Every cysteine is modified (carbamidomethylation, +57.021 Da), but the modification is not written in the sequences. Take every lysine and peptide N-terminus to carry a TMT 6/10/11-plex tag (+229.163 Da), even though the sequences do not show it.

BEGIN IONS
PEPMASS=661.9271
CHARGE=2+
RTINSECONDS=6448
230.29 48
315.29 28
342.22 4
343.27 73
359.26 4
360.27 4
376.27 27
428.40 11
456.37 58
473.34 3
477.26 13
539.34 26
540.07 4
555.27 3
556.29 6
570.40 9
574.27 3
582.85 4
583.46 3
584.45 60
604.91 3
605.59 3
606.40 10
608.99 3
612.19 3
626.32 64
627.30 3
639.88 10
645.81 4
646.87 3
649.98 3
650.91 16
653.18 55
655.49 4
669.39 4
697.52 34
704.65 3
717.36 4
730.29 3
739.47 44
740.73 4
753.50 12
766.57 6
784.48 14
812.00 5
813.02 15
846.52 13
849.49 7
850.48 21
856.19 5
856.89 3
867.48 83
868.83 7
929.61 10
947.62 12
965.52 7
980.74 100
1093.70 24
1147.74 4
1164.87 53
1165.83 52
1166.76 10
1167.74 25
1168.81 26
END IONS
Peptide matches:
- LIQLSYK (prob. 99%)
PTMs: only the fixed ones | Bond coverage: 6 of 6 | Precursor neutral mass: 1321.840 Da | Residues the ladder does not order: none
Interpreted peaks: 315.29 -> a1 | 343.27 -> b1 | 359.26 -> y1-NH3 | 376.27 -> y1 | 428.40 -> a2 | 456.37 -> b2 | 539.34 -> y2 | 584.45 -> b3 | 626.32 -> y3 | 627.30 -> y3 iso1 | 653.18 -> precursor-H2O 2+ | 697.52 -> b4 | 739.47 -> y4 | 766.57 -> b5-H2O | 784.48 -> b5 | 849.49 -> y5-H2O | 850.48 -> y5-NH3 | 867.48 -> y5 | 929.61 -> b6-H2O | 947.62 -> b6 | 980.74 -> y6

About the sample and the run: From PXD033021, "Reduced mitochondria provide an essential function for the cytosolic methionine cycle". The biological source of the sample is Paratrimastix pyriformis. Differential centrifugation fractions (9 pellets plus cytosol); SP3 trypsin digestion; TMT10plex labelling; pooled and high-pH reversed-phase fractionated into 8 fractions; nanoLC on 50 cm EASY-Spray column, Orbitrap Fusion SPS-MS3. Experimental condition: material: cells; tmt channels: differential centrifugation subcellular fractions (LOPIT). Protease for the digest: trypsin. Note that the data were acquired on Orbitrap Fusion with CID fragmentation. Fragments were measured at unit resolution, so match them within 0.5 m/z.